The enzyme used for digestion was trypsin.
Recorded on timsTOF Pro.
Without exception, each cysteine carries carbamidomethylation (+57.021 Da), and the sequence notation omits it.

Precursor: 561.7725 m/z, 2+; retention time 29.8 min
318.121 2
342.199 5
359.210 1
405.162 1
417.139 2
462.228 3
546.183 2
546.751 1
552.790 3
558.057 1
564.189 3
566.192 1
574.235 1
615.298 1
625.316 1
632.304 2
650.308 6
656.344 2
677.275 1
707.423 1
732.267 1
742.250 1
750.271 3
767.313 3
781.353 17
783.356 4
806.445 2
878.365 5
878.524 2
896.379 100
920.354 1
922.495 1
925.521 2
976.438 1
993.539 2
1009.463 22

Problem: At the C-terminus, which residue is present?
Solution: Lysine, written K.

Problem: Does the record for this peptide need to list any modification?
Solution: None to report.

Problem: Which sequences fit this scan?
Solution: LLDMSTEWK
Reliability: 0.99

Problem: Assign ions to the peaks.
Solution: 342.199 is b_3 | 462.228 is y_3 | 632.304 is y_5-H2O | 650.308 is y_5 | 781.353 is y_6 | 878.365 is y_7-H2O | 896.379 is y_7 | 976.438 is b_8 | 1009.463 is y_8

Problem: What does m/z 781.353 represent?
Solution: What appears at m/z 781.353 is y_6, namely the last 6 residues (MSTEWK), charge 1+.